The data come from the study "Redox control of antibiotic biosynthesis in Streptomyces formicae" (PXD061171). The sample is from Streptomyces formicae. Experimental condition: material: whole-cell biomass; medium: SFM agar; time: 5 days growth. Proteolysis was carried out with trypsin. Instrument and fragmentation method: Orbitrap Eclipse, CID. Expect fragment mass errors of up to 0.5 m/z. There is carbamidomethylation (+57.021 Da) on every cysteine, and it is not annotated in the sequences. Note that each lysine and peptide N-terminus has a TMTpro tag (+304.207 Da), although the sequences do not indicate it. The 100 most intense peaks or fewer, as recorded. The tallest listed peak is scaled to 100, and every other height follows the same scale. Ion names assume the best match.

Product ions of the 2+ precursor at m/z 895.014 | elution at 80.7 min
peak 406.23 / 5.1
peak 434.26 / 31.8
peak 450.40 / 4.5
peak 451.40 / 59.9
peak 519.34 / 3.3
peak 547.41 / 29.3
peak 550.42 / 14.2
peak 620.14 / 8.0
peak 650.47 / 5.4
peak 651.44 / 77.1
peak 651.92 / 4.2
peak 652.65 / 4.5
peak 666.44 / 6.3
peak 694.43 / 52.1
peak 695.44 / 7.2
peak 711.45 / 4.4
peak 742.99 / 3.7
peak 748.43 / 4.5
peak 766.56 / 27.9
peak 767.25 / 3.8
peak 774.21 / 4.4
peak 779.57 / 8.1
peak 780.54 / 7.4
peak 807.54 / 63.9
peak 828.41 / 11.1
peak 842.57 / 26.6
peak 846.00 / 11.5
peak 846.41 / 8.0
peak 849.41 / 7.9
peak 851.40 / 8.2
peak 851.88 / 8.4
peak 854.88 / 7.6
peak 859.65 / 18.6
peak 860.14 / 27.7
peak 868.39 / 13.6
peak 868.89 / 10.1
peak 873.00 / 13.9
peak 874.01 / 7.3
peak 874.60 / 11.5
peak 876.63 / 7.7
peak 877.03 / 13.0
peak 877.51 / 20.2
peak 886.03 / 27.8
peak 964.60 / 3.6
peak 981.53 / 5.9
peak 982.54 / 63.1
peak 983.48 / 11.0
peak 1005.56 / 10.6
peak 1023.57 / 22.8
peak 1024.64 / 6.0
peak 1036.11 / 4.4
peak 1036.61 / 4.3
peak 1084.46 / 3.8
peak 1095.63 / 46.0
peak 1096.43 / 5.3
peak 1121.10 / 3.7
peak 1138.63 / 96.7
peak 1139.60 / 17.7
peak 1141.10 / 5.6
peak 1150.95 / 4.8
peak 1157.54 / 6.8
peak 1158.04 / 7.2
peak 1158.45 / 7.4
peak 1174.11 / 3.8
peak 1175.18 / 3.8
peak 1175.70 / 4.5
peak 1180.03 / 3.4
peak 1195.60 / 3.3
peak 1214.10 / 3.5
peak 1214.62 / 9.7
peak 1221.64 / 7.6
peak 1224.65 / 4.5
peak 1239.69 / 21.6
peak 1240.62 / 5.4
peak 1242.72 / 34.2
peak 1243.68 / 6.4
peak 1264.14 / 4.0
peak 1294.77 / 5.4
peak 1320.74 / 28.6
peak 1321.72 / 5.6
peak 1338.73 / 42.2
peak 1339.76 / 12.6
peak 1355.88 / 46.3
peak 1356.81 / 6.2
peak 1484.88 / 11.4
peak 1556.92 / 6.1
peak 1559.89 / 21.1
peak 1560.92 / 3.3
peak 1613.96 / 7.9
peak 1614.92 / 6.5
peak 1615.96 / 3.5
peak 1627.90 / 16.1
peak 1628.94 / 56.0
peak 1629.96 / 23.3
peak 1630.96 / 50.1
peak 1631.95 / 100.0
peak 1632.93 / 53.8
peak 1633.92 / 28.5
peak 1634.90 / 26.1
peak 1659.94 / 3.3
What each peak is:
  451.40 y1 +K
  550.42 y2 +V
  651.44 y3 +T
  766.56 y4 +D
  982.54 y6 +SE
  1095.63 y7 +L
  1242.72 y8 +F
  1355.88 y9 +L
  434.26 b1 +E
  547.41 b2 +L
  694.43 b3 +F
  807.54 b4 +L
  1023.57 b6 +SE
  1138.63 b7 +D
  1239.69 b8 +T
  1338.73 b9 +V
  748.43 y4-H2O
  877.51 y5-H2O
  964.60 y6-H2O
  1224.65 y8-H2O
  876.63 b5-H2O
  1005.56 b6-H2O
  1221.64 b8-H2O
  1320.74 b9-H2O
  406.23 a1
  519.34 a2
  666.44 a3
  779.57 a4
  886.03 parent-H2O++
  695.44 b3 13C
  983.48 y6 13C
  1024.64 b6 13C
  1096.43 y7 13C
  1139.60 b7 13C
  1240.62 b8 13C
  1243.68 y8 13C
  1321.72 b9-H2O 13C
  1339.76 b9 13C
  1356.81 y9 13C
Peptide call: ELFLSEDTVK, 0.99
Intensity explained: 55%
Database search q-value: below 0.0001
Taxon: Streptomyces formicae
Measured neutral mass: 1788.013 Da
Order not fixed by the main ion series: S5-E6